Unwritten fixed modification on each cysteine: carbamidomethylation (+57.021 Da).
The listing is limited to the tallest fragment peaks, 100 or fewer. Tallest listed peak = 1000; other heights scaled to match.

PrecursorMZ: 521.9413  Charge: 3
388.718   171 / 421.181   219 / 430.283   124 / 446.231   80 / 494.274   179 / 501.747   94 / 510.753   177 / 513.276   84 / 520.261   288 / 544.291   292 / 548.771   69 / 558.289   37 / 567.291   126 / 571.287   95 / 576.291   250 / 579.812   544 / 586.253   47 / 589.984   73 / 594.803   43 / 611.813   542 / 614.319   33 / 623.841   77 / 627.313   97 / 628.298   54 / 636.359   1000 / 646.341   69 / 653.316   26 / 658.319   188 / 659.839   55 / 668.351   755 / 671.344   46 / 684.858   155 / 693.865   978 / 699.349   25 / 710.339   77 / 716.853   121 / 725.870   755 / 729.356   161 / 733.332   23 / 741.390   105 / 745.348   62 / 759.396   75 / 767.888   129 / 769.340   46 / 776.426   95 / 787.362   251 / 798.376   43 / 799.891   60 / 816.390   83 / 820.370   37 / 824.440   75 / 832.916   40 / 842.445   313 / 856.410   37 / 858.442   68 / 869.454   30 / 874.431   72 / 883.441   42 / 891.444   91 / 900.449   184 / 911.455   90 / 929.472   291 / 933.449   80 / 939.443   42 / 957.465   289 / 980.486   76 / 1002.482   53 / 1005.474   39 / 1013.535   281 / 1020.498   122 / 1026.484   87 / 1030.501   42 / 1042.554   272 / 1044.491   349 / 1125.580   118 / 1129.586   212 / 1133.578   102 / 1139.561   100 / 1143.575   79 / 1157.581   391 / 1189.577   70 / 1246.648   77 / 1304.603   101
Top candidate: LDLAGRDLTDSLM[+15.9949]K
Certainty: 90%
Precursor mass error: +3.0 ppm
Bond coverage: 7 of 13
Order taken from the database: G5-D7, T9-S11, L12-K14
Peaks accounted for: 710.339 is y6, 576.291 is y10(2+), 611.813 is y11(2+), 668.351 is y12(2+), 725.870 is y13(2+), 741.390 is b7, 1157.581 is b11, 646.341 is y6-CH4SO, 544.291 is y10-CH4SO(2+), 567.291 is y10-H2O(2+), 579.812 is y11-CH4SO(2+), 659.839 is y12-NH3(2+), 693.865 is y13-CH4SO(2+), 716.853 is y13-H2O(2+), 1139.561 is b11-H2O, 1129.586 is a11

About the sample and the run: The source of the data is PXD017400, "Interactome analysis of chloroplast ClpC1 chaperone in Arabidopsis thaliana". Species of origin: Arabidopsis thaliana. Conditions of this sample: material: rosette leaf, StrepTactin affinity eluate. Enzyme used for proteolysis: trypsin. Recorded on Q Exactive.